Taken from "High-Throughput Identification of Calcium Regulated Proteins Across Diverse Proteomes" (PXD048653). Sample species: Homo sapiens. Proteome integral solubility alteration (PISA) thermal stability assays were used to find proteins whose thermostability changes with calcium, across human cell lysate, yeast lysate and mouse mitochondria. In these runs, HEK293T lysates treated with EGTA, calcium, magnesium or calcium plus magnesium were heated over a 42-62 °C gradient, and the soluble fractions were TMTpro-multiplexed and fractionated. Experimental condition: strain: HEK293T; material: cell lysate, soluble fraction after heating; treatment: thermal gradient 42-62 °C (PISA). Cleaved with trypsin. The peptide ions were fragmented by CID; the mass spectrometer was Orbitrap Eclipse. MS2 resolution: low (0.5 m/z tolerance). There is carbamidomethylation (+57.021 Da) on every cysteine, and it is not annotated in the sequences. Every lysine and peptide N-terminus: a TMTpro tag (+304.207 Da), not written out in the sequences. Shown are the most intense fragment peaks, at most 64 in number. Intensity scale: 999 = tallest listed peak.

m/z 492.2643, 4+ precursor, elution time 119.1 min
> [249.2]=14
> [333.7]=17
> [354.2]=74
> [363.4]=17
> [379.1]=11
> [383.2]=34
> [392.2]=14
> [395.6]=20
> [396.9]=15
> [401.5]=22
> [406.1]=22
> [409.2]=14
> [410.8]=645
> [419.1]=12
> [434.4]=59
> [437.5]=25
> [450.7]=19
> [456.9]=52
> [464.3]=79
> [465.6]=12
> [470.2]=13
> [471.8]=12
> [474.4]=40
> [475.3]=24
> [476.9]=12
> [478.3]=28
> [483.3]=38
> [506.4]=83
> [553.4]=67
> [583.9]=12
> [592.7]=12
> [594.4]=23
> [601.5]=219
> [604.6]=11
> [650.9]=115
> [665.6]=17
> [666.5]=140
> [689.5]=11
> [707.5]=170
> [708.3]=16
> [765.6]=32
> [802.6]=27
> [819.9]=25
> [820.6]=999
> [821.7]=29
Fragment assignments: 456.9 [y7^2] | 506.4 [y8^2] | 601.5 [y9^2] | 401.5 [y9^3] | 650.9 [y10^2] | 707.5 [y11^2] | 553.4 [b2] | 666.5 [b3] | 765.6 [b4]
Hits: {"TFLVW(kyn)VNEEDHLR": "90%"}
Chemical formula: C83[13C]7H137N21[15N]2O26
Precursor mass error: +0.0 ppm
Intensity explained: 27%
Bond coverage: 5 of 12
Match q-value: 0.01
Species: Homo sapiens
Observed mass: 1965.028 Da
Residues the ladder does not order: T1-F2, N7-R13